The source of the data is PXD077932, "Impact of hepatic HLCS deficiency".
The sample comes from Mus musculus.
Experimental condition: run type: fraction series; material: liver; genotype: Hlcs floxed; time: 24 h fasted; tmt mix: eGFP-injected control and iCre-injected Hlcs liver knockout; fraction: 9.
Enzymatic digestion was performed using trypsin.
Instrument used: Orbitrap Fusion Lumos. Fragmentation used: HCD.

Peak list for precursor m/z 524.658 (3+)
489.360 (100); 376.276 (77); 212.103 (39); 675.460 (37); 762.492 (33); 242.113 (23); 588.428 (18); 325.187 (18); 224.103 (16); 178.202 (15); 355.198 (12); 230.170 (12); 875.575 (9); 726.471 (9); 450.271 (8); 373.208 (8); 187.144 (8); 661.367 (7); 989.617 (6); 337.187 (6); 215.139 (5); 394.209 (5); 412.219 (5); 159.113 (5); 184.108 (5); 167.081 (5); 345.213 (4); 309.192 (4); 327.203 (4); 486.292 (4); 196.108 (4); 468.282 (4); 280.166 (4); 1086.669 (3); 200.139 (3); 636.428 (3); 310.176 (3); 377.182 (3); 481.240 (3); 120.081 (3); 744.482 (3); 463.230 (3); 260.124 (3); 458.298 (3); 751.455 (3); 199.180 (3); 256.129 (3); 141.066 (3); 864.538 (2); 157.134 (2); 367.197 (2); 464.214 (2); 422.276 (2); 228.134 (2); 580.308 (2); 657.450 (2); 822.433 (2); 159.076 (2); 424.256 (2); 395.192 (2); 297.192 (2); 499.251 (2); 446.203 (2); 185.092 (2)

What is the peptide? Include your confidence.
GTTLIPNLSSVLK[+229.1629], probability 0.99

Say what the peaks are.
  489.360 y2
  376.276 y1
  212.103 internal-PN
  675.460 y4
  762.492 y5
  242.113 b3-H2O
  588.428 y3
  325.187 internal-IPN
  355.198 b4-H2O
  230.170 cleaved tag
  875.575 y6
  373.208 b4
  187.144 internal-TL-CO
  989.617 y7
  215.139 internal-TL
  412.219 internal-PNLS
  184.108 internal-PN-CO
  345.213 a4
  486.292 b5
  468.282 b5-H2O
  1086.669 y8
  200.139 internal-NL-CO
  744.482 y5-H2O
  260.124 b3
  458.298 a5
  141.066 b2-H2O
  228.134 internal-NL
  657.450 y4-H2O
  159.076 b2
  499.251 internal-PNLSS

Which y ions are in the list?
y1, y2, y3, y4, y5, y6, y7 and y8.

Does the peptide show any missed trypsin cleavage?
It has none.